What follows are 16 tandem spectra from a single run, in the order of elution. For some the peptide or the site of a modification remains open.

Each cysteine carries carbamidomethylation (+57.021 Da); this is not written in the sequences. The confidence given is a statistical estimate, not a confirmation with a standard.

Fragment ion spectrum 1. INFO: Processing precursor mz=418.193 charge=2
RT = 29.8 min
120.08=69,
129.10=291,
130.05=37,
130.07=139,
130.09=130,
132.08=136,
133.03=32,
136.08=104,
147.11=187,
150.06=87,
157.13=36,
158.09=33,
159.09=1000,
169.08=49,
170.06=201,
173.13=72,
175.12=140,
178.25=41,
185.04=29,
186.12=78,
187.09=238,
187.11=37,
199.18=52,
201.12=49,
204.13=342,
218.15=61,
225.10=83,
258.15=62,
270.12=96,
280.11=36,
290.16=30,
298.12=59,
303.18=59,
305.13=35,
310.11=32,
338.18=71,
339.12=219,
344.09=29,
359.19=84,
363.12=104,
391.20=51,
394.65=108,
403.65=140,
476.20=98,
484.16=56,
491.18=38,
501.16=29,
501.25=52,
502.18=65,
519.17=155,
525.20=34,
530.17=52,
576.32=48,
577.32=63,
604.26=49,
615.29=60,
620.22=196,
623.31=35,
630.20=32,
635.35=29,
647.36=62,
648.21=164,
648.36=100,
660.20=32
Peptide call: HSLYNAM (likely)
Assigned peaks: 150.06 = y1 | 225.10 = b2 | 338.18 = b3 | 501.25 = b4 | 615.29 = b5 | 136.08 = imm. Y

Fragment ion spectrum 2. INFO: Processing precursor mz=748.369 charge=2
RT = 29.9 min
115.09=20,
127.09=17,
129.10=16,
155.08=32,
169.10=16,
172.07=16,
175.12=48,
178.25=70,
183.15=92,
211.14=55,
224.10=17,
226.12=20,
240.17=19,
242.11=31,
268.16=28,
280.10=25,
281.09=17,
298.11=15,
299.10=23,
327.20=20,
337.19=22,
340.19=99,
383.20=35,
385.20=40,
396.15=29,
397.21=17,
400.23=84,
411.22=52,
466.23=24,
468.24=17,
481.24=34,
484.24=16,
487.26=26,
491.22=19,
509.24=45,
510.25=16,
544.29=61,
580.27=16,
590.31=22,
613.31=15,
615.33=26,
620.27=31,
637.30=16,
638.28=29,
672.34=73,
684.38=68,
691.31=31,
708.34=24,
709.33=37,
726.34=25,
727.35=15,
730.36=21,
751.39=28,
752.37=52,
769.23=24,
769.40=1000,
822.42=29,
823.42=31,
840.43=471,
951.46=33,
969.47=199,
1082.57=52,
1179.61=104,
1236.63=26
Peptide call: GNSGPLEAPGAGSPAGR at M+1 (confident)
Assigned peaks: 175.12 = y1 | 400.23 = y4 | 487.26 = y5 | 544.29 = y6 | 615.33 = y7 | 672.34 = y8 | 769.40 = y9 | 385.20 = y9++ | 840.43 = y10 | 969.47 = y11 | 1082.57 = y12 | 1179.61 = y13 | 590.31 = y13++ | 1236.63 = y14 | 172.07 = b2 | 726.34 = b8 | 951.46 = b11 | 383.20 = y4-NH3 | 751.39 = y9-H2O | 752.37 = y9-NH3 | 822.42 = y10-H2O | 298.11 = b4-H2O | 299.10 = b4-NH3 | 396.15 = b5-NH3 | 509.24 = b6-NH3 | 637.30 = b7-H2O | 638.28 = b7-NH3 | 708.34 = b8-H2O | 127.09 = internal GP-CO | 155.08 = internal GP | 169.10 = internal AP | 183.15 = internal PL-CO | 211.14 = internal PL | 224.10 = internal SGP-H2O | 226.12 = internal APG | 242.11 = internal SGP | 268.16 = internal GPL | 340.19 = internal PLE | 397.21 = internal GPLE | 411.22 = internal PLEA | 823.42 = y10-H2O iso1

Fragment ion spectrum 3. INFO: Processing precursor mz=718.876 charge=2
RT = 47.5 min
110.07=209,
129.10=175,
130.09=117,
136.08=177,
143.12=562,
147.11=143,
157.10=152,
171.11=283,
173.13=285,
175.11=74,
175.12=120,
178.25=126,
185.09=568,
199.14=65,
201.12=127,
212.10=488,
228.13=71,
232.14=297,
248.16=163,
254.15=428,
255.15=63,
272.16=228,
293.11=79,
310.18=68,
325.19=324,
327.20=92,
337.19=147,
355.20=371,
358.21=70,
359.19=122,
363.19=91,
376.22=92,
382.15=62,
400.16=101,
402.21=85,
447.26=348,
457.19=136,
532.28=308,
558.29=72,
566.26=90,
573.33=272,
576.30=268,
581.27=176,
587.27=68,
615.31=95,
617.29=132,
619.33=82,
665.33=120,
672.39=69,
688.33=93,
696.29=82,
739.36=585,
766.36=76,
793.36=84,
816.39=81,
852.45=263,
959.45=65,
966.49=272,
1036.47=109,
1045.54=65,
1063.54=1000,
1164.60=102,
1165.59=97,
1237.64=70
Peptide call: GLTTPNIYEAQTK at M+1 (confident)
Assigned peaks: 147.11 = y1 | 248.16 = y2 | 376.22 = y3 | 447.26 = y4 | 576.30 = y5 | 739.36 = y6 | 852.45 = y7 | 966.49 = y8 | 1063.54 = y9 | 532.28 = y9++ | 1164.60 = y10 | 171.11 = b2 | 272.16 = b3 | 129.10 = y1-H2O | 130.09 = y1-NH3 | 358.21 = y3-H2O | 359.19 = y3-NH3 | 558.29 = y5-H2O | 1045.54 = y9-H2O | 254.15 = b3-H2O | 355.20 = b4-H2O | 143.12 = a2 | 212.10 = internal PN | 228.13 = internal NI | 293.11 = internal YE | 325.19 = internal PNI | 617.29 = internal PNIYE | 688.33 = internal PNIYEA | 136.08 = imm. Y

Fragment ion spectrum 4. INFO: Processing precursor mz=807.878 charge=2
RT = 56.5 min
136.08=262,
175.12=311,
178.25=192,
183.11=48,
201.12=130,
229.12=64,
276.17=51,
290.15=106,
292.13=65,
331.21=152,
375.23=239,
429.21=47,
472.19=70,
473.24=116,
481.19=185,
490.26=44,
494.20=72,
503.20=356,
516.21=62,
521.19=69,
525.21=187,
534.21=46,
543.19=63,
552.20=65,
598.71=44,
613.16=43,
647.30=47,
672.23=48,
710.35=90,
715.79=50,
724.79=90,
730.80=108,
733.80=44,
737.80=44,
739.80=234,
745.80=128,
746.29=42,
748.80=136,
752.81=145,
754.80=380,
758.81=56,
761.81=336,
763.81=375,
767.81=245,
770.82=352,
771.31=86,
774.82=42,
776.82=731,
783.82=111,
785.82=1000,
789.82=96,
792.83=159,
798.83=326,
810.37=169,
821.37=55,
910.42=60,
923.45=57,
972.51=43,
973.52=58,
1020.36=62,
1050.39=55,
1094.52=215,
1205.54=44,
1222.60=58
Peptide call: EVYQGNIYIEDDR at M+1 (probable)
Assigned peaks: 175.12 = y1 | 290.15 = y2 | 647.30 = y5 | 810.37 = y6 | 923.45 = y7 | 1094.52 = y9 | 229.12 = b2 | 516.21 = y4-H2O | 1205.54 = y10-NH3 | 201.12 = a2 | 136.08 = imm. Y

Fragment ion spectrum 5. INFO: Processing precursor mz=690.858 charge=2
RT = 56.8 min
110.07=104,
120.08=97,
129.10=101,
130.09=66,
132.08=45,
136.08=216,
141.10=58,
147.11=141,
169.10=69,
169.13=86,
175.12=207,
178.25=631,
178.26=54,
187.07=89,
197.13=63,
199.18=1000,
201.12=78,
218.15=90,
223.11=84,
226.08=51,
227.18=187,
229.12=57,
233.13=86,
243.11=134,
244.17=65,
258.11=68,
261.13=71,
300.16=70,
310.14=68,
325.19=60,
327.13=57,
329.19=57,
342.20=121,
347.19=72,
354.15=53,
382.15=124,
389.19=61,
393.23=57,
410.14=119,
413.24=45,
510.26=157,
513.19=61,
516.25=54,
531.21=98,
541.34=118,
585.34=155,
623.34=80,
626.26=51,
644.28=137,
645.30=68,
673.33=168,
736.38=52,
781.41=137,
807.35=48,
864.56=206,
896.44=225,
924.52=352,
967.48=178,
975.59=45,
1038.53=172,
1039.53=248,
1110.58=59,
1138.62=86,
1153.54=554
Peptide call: LIDAADSALYEAK at M+1 (confident)
Assigned peaks: 147.11 = y1 | 218.15 = y2 | 347.19 = y3 | 510.26 = y4 | 623.34 = y5 | 781.41 = y7 | 896.44 = y8 | 967.48 = y9 | 1038.53 = y10 | 1153.54 = y11 | 227.18 = b2 | 342.20 = b3 | 413.24 = b4 | 129.10 = y1-H2O | 130.09 = y1-NH3 | 201.12 = y2-NH3 | 329.19 = y3-H2O | 199.18 = a2 | 187.07 = internal DA | 229.12 = internal ID | 300.16 = internal IDA | 136.08 = imm. Y | 1039.53 = y10 iso1

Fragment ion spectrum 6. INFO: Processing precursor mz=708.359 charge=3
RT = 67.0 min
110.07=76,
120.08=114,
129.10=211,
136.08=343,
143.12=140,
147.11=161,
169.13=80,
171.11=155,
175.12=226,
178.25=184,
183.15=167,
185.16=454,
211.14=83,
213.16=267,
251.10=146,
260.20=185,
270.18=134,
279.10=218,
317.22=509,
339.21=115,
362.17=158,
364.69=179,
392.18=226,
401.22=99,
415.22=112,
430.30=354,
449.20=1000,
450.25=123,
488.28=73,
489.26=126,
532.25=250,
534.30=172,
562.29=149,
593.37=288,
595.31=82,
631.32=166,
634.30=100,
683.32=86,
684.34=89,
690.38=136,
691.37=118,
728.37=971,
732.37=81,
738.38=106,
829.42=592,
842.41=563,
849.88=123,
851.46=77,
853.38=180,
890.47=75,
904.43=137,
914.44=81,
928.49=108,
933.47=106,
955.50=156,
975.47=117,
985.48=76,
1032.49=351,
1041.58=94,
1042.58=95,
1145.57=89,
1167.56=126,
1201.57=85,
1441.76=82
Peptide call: EKEGLFTGAYAINPVNNER at M+1 (probable)
Assigned peaks: 175.12 = y1 | 532.25 = y4 | 631.32 = y5 | 728.37 = y6 | 364.69 = y6++ | 842.41 = y7 | 955.50 = y8 | 595.31 = y10++ | 933.47 = b9 | 1167.56 = b11 | 120.08 = imm. F | 136.08 = imm. Y

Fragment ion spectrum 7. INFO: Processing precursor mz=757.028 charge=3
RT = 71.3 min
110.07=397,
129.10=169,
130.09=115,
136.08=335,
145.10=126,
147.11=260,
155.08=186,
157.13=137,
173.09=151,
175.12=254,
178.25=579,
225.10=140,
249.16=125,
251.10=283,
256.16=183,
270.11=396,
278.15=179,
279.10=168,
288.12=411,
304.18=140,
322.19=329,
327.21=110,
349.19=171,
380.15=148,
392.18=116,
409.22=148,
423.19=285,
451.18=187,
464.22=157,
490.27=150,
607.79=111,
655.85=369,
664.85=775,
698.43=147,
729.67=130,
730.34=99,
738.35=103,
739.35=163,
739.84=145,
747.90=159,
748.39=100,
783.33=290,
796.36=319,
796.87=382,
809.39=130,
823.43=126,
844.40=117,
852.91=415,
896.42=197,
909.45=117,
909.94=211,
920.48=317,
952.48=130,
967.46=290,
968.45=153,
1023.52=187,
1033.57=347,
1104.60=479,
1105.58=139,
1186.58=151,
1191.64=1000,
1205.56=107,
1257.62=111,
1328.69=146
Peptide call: ATDYIINGSQTHALGFDDAMK at M+1 (confident)
Assigned peaks: 147.11 = y1 | 278.15 = y2 | 349.19 = y3 | 464.22 = y4 | 783.33 = y7 | 896.42 = y8 | 967.46 = y9 | 1205.56 = y11 | 796.36 = y15++ | 852.91 = y16++ | 909.45 = y17++ | 173.09 = b2 | 288.12 = b3 | 451.18 = b4 | 129.10 = y1-H2O | 130.09 = y1-NH3 | 730.34 = y14-H2O++ | 155.08 = b2-H2O | 270.11 = b3-H2O | 145.10 = a2 | 423.19 = a4 | 322.19 = internal HAL | 380.15 = internal TDY | 392.18 = internal DYI | 110.07 = imm. H | 136.08 = imm. Y | 796.87 = y15++ iso1

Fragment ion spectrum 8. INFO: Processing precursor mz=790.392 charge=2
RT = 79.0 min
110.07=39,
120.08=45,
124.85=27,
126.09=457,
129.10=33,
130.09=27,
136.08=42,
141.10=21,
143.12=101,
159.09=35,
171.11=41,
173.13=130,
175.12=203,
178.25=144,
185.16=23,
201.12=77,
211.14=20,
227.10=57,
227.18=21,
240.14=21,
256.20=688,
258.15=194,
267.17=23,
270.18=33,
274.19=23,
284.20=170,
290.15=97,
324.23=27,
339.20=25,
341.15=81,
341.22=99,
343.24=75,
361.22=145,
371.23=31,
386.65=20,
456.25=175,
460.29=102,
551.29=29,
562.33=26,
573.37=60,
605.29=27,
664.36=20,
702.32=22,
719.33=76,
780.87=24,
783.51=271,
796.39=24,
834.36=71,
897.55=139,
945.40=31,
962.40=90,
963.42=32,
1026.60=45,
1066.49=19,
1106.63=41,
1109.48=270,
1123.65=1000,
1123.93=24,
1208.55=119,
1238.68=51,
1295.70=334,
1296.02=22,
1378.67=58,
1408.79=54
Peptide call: SIGLVFQDNSLDDR at M+1 (confident)
Assigned peaks: 175.12 = y1 | 290.15 = y2 | 605.29 = y5 | 719.33 = y6 | 834.36 = y7 | 962.40 = y8 | 1109.48 = y9 | 1208.55 = y10 | 1378.67 = y12 | 201.12 = b2 | 258.15 = b3 | 371.23 = b4 | 945.40 = y8-NH3 | 240.14 = b3-H2O | 173.13 = a2 | 343.24 = a4 | 270.18 = internal GLV | 284.20 = internal IGL | 120.08 = imm. F

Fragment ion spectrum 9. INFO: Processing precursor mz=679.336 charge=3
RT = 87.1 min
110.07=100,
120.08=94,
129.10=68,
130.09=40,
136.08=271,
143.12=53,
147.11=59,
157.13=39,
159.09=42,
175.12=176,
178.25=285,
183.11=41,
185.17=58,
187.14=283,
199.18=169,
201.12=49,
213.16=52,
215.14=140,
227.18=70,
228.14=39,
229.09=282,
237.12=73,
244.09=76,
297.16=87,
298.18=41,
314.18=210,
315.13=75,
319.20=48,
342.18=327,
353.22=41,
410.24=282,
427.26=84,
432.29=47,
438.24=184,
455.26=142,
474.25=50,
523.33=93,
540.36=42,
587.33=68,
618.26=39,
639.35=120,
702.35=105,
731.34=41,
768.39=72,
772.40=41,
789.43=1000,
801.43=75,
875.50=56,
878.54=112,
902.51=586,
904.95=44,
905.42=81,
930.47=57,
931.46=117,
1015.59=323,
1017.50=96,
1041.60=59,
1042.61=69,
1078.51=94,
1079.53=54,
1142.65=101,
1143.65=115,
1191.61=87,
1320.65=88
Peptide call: DQALYDAGALSEVDLNNAR at M+1 (probable)
Assigned peaks: 175.12 = y1 | 587.33 = y5 | 702.35 = y6 | 801.43 = y7 | 930.47 = y8 | 1017.50 = y9 | 244.09 = b2 | 315.13 = b3 | 136.08 = imm. Y

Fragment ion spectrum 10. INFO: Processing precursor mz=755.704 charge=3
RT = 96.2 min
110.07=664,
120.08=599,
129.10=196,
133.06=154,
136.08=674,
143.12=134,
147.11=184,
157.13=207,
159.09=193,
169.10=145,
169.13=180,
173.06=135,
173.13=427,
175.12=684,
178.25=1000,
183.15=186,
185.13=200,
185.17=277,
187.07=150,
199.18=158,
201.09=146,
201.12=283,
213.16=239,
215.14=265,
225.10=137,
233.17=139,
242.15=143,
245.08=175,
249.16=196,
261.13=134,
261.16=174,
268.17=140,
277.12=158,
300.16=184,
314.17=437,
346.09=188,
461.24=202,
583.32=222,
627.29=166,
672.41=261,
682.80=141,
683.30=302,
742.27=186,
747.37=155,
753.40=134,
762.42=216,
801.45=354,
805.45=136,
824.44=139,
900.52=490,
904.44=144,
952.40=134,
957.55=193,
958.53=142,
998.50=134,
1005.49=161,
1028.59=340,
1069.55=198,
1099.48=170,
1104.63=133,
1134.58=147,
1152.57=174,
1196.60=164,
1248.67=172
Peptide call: DDDATHSPLFHQVEGLLVDR at M+1 (confident)
Assigned peaks: 175.12 = y1 | 672.41 = y6 | 801.45 = y7 | 900.52 = y8 | 1028.59 = y9 | 583.32 = y10++ | 805.45 = y14++ | 346.09 = b3 | 742.27 = b7 | 952.40 = b9 | 1099.48 = b10 | 682.80 = b12++ | 753.40 = y13-NH3++ | 300.16 = internal EGL | 110.07 = imm. H | 120.08 = imm. F | 683.30 = b12++ iso1

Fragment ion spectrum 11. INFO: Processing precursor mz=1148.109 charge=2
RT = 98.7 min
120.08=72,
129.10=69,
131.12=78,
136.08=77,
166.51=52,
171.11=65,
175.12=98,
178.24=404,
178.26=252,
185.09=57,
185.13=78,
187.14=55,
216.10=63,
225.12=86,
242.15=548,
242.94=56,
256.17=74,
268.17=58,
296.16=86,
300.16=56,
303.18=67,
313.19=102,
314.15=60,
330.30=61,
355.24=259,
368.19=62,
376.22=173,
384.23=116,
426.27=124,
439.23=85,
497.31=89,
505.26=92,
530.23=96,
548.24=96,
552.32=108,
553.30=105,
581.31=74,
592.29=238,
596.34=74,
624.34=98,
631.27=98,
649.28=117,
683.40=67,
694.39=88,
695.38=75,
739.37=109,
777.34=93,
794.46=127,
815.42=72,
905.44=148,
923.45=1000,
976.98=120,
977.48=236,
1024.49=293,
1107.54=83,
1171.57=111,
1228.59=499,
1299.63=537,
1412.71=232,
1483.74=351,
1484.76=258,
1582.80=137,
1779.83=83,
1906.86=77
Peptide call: LQLAANTVALAGFTPSFSETQK at M+1 (confident)
Assigned peaks: 376.22 = y3 | 505.26 = y4 | 592.29 = y5 | 739.37 = y6 | 923.45 = y8 | 1024.49 = y9 | 1171.57 = y10 | 1228.59 = y11 | 1299.63 = y12 | 1412.71 = y13 | 1483.74 = y14 | 1582.80 = y15 | 242.15 = b2 | 355.24 = b3 | 426.27 = b4 | 497.31 = b5 | 129.10 = y1-H2O | 905.44 = y8-H2O | 225.12 = b2-NH3 | 694.39 = b7-H2O | 695.38 = b7-NH3 | 794.46 = b8-NH3 | 171.11 = internal VA | 185.09 = internal PS | 185.13 = internal LA | 216.10 = internal NT | 256.17 = internal LAA | 313.19 = internal QLA | 384.23 = internal QLAA | 548.24 = internal PSFSE | 120.08 = imm. F

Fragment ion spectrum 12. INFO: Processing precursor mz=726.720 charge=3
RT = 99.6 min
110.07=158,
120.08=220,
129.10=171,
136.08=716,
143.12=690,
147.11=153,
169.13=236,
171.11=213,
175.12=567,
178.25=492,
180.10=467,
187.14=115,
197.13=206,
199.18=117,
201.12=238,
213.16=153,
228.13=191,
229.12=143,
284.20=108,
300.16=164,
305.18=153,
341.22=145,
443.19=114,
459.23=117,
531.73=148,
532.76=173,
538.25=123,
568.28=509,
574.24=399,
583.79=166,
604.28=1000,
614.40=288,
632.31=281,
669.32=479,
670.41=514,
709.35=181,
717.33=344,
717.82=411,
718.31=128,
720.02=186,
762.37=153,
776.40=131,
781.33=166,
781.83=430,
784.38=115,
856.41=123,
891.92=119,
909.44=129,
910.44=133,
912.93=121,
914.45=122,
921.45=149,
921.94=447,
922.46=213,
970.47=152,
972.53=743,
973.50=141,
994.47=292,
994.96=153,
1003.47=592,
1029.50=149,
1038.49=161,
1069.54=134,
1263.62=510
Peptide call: IM[Oxidation]SLNLLLPHEDDPVIWR at M+1 (likely)
Assigned peaks: 175.12 = y1 | 670.41 = y5 | 1029.50 = y8 | 583.79 = y9++ | 1263.62 = y10 | 632.31 = y10++ | 197.13 = b2-CH4SO | 110.07 = imm. H

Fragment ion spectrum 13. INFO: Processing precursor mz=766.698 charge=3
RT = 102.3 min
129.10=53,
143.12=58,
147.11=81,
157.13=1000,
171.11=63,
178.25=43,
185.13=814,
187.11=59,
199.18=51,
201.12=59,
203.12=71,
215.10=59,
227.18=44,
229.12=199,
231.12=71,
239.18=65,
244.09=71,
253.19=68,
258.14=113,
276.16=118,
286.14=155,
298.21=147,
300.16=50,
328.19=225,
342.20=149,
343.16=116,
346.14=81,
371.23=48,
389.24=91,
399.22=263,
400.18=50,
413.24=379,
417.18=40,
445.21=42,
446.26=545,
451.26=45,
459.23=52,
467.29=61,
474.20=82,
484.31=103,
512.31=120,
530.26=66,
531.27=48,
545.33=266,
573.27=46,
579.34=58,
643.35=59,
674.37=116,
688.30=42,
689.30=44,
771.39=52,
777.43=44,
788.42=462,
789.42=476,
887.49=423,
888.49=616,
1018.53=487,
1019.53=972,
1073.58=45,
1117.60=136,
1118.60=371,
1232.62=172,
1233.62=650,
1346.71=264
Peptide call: AVMDELMDYFTGMTLPAHVR at M+1 (possible)
Assigned peaks: 579.34 = y5 | 171.11 = b2 | 417.18 = b4 | 143.12 = a2

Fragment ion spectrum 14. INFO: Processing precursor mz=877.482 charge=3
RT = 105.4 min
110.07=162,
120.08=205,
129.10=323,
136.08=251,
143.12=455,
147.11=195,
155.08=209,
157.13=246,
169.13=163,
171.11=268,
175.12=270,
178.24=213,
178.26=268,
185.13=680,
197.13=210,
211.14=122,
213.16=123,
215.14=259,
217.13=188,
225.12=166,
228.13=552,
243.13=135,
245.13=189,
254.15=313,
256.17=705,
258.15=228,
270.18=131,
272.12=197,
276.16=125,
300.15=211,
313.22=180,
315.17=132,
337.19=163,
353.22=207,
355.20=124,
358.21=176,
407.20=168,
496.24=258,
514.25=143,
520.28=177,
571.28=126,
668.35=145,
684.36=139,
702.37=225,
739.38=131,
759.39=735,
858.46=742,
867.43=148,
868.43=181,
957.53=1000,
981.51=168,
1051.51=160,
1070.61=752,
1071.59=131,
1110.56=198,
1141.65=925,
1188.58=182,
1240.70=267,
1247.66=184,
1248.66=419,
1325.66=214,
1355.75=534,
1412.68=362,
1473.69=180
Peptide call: no peptide assigned

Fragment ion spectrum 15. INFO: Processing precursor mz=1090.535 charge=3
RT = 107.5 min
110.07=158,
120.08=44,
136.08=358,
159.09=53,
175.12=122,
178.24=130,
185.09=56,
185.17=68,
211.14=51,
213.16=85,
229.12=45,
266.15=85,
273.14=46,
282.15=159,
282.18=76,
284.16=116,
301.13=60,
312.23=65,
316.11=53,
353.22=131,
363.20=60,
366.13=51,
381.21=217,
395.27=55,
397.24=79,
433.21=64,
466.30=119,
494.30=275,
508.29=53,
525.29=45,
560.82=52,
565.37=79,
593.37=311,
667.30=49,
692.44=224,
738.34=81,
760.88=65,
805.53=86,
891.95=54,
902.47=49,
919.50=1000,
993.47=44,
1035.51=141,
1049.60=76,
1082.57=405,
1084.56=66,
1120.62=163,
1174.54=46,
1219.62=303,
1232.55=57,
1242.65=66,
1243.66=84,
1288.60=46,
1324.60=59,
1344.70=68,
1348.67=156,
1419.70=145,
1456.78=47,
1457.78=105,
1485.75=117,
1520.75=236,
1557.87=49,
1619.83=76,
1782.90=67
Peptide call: no peptide assigned

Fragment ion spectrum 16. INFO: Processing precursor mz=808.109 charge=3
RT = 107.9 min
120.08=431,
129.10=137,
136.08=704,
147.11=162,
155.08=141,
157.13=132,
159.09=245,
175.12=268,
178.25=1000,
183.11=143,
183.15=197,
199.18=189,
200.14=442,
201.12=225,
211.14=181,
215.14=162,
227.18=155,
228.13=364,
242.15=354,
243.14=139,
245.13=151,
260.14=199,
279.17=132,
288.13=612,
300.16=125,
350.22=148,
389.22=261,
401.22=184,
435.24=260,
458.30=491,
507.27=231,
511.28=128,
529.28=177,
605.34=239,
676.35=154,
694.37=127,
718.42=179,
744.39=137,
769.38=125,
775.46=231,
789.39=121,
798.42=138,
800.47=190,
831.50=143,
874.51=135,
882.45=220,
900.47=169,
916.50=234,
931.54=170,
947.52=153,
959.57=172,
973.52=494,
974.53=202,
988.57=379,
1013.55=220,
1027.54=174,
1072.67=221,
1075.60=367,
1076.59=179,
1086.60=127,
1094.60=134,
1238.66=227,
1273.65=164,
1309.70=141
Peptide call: NLTELESILVAYSGGVDSSLLLK at M+1 (confident)
Assigned peaks: 147.11 = y1 | 775.46 = y7 | 874.51 = y8 | 931.54 = y9 | 988.57 = y10 | 1075.60 = y11 | 1238.66 = y12 | 1309.70 = y13 | 228.13 = b2 | 900.47 = b8 | 1013.55 = b9 | 129.10 = y1-H2O | 769.38 = b7-H2O | 882.45 = b8-H2O | 1094.60 = b10-H2O | 200.14 = a2 | 136.08 = imm. Y

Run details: Sample species: Moorella thermoacetica ATCC 39073. Sample details: strain: ATCC 39073. Digestion was done with trypsin. The fragmentation method was HCD, and the measurements were made on Orbitrap Fusion Lumos.